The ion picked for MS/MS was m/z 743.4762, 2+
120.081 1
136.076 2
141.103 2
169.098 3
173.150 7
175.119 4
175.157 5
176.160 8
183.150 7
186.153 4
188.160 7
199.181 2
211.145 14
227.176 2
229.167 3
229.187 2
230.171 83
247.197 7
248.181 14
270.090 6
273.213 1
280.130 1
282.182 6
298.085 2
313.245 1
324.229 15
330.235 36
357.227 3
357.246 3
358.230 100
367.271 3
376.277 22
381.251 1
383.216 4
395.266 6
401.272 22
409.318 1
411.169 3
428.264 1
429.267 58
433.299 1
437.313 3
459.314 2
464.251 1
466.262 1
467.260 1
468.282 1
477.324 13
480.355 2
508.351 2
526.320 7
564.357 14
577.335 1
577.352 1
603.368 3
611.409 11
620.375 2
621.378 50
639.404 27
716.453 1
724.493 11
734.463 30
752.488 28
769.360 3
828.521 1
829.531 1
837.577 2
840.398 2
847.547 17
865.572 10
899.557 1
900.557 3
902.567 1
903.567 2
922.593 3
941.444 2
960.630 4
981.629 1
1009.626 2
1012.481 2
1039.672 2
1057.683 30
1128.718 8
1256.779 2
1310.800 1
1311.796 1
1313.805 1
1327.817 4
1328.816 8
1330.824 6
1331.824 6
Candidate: [+229.1629]-QAPLLIGSTK[+229.1629] 99%
Explained intensity: 81% | Bonds covered: 9 of 9 | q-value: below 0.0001 | Protein match: Fatty acid synthase (Fasn, P19096) | Residues: 317-326 | Taxon: Mus musculus | Measured neutral mass: 1484.938 Da | Residues whose order the peaks leave open: none
Peak labels:
int AP-CO 141.10
int AP 169.10
int PL-CO 183.15
int LL-CO 199.18
int PL 211.15
int LL 227.18
whole tag 230.17
int APL 282.18
int PLL 324.23
a1 330.24
b1 358.23
y1 376.28
int APLL 395.27
a2 401.27
b2 429.27
int PLLI 437.31
y2-H2O 459.31
y2 477.32
b3 526.32
y3 564.36
y4-H2O 603.37
a4 611.41
y4 621.38
b4 639.40
y5-H2O 716.45
a5 724.49
y5 734.46
b5 752.49
y6-H2O 829.53
a6 837.58
y6 847.55
b6 865.57
b7 922.59
y7 960.63
a8 981.63
b8 1009.63
y8-H2O 1039.67
y8 1057.68
y9 1128.72

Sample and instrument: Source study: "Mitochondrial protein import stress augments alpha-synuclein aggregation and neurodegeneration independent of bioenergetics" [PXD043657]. The sample was obtained from Mus musculus. Sample conditions: material: spinal cord, Triton X-100 insoluble fraction; extract: 0.5% Triton X-100 insoluble fraction. Proteolysis: trypsin. The data come from Orbitrap Fusion Lumos.